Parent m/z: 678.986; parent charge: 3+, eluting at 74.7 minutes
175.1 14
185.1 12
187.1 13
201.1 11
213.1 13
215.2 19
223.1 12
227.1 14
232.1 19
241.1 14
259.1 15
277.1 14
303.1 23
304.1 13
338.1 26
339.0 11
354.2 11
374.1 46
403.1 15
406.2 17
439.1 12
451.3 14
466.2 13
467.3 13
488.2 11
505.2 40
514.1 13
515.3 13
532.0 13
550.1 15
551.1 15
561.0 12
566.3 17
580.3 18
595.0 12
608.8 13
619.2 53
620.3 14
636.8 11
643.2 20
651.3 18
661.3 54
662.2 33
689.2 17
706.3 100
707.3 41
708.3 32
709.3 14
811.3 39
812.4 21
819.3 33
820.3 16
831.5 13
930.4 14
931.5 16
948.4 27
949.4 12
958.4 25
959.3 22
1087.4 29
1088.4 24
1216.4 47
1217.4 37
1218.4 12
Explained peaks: {"y1": 175.1, "y2": 232.1, "y3": 303.1, "y4": 374.1, "y5": 505.2, "y6": 619.2, "y7": 706.3, "y8": 819.3, "y9": 948.4, "b2": 201.1, "b3": 338.1, "b4": 451.3, "b5": 580.3, "b7": 811.3, "b7 2+": 406.2, "b8": 958.4, "b9": 1087.4, "b10": 1216.4, "b10 2+": 608.8, "b14 2+": 831.5, "y5-NH3": 488.2, "y7-NH3": 689.2, "a8 or y9-H2O": 930.4, "y6 isotope": 620.3, "y7 isotope": 707.3, "b7 isotope": 812.4, "y8 isotope": 820.3, "y9 isotope": 949.4, "b9 isotope": 1088.4, "b10 isotope": 1217.4}
Best match: ISHLEQCFEELSNMAAGR [near certain, 99%]
Calculated mass: 2033.9299 Da | Neutral mass: 2033.936 Da | Residues whose order the peaks leave open: I1-S2, Q6-C7

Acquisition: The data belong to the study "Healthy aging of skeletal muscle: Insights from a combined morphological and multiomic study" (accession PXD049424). Sample species: Homo sapiens. Experimental condition: material: skeletal muscle biopsy; clinical group: healthy (no neuromuscular disorder); extract: whole tissue protein lysate, tryptic digest. The proteins underwent trypsin digestion. Spectra were acquired by HCD fragmentation; the instrument was Orbitrap Fusion Lumos. Fragment tolerance: 0.5 m/z.